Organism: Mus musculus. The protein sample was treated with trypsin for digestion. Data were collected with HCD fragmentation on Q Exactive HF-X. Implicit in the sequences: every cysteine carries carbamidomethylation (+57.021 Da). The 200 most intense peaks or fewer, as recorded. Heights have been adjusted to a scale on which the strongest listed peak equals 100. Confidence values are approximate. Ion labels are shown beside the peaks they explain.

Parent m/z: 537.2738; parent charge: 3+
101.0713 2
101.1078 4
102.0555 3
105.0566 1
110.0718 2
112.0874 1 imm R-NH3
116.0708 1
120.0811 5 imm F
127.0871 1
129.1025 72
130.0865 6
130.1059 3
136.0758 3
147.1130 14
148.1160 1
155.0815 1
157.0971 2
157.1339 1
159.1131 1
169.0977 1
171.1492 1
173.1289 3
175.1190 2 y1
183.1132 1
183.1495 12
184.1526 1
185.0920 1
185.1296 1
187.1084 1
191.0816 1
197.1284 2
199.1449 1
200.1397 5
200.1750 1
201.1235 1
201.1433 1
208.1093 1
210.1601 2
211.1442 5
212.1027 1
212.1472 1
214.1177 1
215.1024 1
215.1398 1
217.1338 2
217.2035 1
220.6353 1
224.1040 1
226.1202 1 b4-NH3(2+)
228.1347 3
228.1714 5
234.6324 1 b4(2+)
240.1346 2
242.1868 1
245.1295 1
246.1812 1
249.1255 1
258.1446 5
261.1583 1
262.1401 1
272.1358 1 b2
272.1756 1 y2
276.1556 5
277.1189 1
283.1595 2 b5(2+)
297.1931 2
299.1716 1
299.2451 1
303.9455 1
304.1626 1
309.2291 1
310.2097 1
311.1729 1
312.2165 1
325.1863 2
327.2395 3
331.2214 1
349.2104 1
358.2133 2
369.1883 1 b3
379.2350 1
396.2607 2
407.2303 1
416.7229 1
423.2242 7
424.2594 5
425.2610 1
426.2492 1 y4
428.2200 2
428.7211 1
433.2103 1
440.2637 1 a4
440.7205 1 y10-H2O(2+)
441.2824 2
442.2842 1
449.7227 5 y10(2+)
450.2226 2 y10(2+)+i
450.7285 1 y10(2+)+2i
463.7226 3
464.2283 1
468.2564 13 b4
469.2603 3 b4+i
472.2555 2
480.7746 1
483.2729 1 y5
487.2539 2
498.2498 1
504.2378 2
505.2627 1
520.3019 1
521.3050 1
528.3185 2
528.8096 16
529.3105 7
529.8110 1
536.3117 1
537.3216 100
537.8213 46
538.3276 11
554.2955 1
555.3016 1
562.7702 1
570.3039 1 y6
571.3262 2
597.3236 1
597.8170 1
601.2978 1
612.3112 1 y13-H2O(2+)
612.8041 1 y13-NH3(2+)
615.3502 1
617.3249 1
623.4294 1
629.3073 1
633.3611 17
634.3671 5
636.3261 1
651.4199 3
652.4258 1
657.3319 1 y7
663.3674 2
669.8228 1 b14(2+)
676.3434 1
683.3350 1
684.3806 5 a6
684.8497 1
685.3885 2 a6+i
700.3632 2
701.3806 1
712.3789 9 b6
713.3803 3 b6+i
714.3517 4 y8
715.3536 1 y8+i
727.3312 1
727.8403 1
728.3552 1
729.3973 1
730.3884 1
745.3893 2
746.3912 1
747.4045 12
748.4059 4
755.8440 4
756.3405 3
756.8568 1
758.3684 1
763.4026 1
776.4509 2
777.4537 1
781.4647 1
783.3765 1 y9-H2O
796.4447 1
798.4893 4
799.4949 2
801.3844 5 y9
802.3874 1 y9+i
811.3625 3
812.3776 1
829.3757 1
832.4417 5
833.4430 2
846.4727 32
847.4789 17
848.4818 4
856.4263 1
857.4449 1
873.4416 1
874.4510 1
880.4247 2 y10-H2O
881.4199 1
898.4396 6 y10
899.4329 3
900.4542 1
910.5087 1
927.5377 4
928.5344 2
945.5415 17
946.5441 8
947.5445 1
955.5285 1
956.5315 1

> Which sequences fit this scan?
RDPVPFPSGSSGPGPR - firm
Probable second peptide in the scan: KVVNPLFEK (2+, m/z 537.32): y1 147.1130, b2 228.1714, y2 276.1556, b3 327.2395, y3 423.2242, b4 441.2824, y4 536.3117, y5 633.3611, b6 651.4199, y6 747.4045, b7 798.4893, y7 846.4727, y8 945.5415